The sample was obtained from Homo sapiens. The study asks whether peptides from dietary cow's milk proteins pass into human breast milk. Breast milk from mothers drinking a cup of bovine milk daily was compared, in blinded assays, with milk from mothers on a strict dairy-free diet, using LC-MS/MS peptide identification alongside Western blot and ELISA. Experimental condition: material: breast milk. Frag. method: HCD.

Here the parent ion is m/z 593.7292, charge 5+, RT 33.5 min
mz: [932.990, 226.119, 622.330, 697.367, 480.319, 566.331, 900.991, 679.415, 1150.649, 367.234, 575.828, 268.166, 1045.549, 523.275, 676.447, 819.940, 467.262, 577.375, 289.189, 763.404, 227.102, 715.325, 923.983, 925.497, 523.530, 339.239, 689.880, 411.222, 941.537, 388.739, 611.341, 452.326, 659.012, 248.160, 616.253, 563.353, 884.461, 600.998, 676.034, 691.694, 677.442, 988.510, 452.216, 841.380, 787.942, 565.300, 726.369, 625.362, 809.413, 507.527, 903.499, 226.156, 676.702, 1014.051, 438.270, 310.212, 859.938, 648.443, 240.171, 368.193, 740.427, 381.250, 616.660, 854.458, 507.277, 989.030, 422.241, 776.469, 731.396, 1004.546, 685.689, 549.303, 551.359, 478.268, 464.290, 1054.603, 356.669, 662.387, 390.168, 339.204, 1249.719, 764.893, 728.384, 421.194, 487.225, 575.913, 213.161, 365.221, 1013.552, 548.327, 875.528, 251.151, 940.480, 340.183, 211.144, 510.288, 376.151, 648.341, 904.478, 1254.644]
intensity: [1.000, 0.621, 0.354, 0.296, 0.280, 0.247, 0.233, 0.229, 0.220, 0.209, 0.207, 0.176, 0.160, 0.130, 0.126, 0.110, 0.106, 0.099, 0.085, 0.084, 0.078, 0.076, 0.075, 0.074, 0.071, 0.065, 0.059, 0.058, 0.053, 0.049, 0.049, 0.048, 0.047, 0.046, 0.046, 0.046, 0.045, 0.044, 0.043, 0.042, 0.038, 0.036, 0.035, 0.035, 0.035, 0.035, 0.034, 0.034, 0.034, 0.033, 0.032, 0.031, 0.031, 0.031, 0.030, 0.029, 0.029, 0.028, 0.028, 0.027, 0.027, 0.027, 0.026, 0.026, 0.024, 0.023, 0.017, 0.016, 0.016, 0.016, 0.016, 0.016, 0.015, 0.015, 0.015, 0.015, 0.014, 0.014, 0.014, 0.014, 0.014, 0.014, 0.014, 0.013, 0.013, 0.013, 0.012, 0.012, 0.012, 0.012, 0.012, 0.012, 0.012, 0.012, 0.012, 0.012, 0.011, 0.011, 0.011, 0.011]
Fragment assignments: 248.16 (y2 +TK), 411.22 (y3 +Y), 510.29 (y4 +V), 611.34 (y5 +T), 726.37 (y6 +D), 854.46 (y7 +K), 925.50 (y8 +A), 1150.65 (y10 +PK), 575.83 (y10²⁺), 1249.72 (y11 +V), 625.36 (y11²⁺), 689.88 (y12²⁺ +E), 763.40 (y13²⁺ +M(+15.99)), 819.94 (y14²⁺ +I), 884.46 (y15²⁺ +E), 932.99 (y16²⁺ +P), 622.33 (y16³⁺), 1045.55 (y18²⁺ +PQ), 697.37 (y18³⁺), 368.19 (b4), 467.26 (b5 +V), 566.33 (b6 +V), 679.42 (b7 +L), 776.47 (b8 +P), 875.53 (b9 +V), 787.94 (y14-CH4SO²⁺), 900.99 (y16-CH4SO²⁺), 923.98 (y16-H2O²⁺), 988.51 (y17-NH3²⁺), 1013.55 (y18-CH4SO²⁺), 548.33 (b6-H2O), 549.30 (b6-NH3), 662.39 (b7-NH3), 211.14 (internal LP), 213.16 (internal VL), 226.12 (internal QP), 226.16 (internal PK), 227.10 (internal PE), 268.17 (internal PAV), 310.21 (internal VLP), 367.23 (internal PAVV), 376.15 (internal M(+15.99)EV), 390.17 (internal EIM(+15.99)), 422.24 (internal PVPQ), 452.22 (internal PQPE), 480.32 (internal PAVVL), 487.23 (internal PEIM(+15.99)), 565.30 (internal PQPEI), 577.38 (internal PAVVLP), 648.34 (internal PVPQPE)
Putative IDs:
1. AQPAVVLPVPQPEIM(+15.99)EVPKAKDTVYTK: 99%
Modifications: oxidation on M15 | Chemical formula: C135H222N32O40S | Residues the ladder does not order: A1-A4, P10-Q11, P18-K19, T26-K27